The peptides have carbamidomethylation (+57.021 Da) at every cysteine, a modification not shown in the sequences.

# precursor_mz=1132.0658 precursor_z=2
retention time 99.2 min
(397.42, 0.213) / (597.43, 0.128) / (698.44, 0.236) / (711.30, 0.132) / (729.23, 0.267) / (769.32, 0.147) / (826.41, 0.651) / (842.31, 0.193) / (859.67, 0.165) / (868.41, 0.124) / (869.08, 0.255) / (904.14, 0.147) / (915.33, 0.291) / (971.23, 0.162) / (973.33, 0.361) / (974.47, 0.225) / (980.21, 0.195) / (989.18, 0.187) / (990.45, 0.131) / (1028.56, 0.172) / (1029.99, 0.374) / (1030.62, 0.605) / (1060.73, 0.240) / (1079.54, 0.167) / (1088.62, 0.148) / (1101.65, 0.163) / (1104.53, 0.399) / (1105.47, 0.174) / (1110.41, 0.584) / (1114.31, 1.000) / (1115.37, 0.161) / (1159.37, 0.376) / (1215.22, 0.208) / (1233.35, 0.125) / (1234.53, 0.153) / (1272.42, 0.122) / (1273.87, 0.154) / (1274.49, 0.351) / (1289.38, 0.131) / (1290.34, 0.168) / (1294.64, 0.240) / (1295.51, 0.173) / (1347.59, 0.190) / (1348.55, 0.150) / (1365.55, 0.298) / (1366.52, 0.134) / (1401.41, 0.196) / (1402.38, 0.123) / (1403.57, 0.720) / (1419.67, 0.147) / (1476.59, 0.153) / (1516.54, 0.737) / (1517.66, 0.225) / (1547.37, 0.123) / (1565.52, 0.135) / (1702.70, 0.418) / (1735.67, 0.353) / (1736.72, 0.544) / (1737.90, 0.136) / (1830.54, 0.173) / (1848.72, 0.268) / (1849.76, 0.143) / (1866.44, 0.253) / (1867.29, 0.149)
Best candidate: LSATSTWLEDEGFGATTVMLK(+6) [confident]
Mods: a heavy SILAC label on K21; Precursor mass error: -0.7 ppm; Matched intensity: 47%; Bonds covered: 11 of 20; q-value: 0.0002; Source protein: Hypoxia up-regulated protein 1 (Hyou1, Q9JKR6); Protein positions: 775-795; Protein's organism: Mus musculus; Order not shown by the fragments: L1-T6, T17-K21
Peak labels:
- 597.43: y5
- 698.44: y6
- 729.23: b7-H2O
- 769.32: y7
- 826.41: y8
- 842.31: b8-H2O
- 971.23: b9-H2O
- 973.33: y9
- 974.47: y9 iso1
- 989.18: b9
- 1030.62: y10
- 1104.53: b10
- 1105.47: b10 iso1
- 1159.37: y11
- 1233.35: b11
- 1272.42: b12-H2O
- 1274.49: y12
- 1290.34: b12
- 1403.57: y13
- 1476.59: b14-H2O
- 1516.54: y14
- 1517.66: y14 iso1
- 1565.52: b15
- 1702.70: y15
- 1848.72: b18-H2O
- 1849.76: b18-H2O iso1

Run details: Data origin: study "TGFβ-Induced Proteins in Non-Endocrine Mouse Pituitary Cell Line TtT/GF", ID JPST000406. Material from Mus musculus was analysed. Sample conditions: strain: TtT/GF; material: cultured cells; silac mix: vehicle (light) and TGFβ (heavy); fraction: fraction 3. The digesting enzyme was trypsin. Instrument for these spectra: LTQ Orbitrap. Fragment m/z values are accurate only to about 0.5.